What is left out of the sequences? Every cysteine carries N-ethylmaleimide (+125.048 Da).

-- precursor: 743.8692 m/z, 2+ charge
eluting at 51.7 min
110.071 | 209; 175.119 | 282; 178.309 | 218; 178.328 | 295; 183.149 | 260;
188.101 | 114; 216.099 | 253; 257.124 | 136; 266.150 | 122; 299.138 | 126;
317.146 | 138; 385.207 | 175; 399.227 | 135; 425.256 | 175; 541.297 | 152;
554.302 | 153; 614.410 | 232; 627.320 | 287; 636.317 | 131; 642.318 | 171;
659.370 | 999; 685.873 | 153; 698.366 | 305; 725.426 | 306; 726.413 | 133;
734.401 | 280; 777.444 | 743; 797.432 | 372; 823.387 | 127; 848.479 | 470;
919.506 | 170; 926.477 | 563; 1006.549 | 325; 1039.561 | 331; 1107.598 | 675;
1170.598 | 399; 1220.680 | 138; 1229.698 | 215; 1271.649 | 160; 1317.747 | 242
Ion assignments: 175.119 [y1 +R], 425.256 [y3 +HL], 627.320 [y5 +SD], 698.366 [y6 +A], 797.432 [y7 +V], 926.477 [y8 +E], 1039.561 [y9 +L], 1170.598 [y10 +M], 1271.649 [y11 +T], 636.317 [y11++], 216.099 [b2 +NT], 317.146 [b3 +T], 299.138 [b3-H2O], 188.101 [a2], 110.071 [imm(H)]
Top candidate: NTTMLEVASDHLR - very strong, 99%
Modified residues: none; Monoisotopic mass: 1485.7246 Da; Error: -0.5 ppm; Share of listed intensity explained: 35%; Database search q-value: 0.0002; Stretches of unproven order: N1-T2, S9-D10, H11-L12

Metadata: Species in the dataset: Yarrowia lipolytica and Rhodotorula toruloides. Protein digestion was performed with trypsin. Peptide fragmentation: HCD.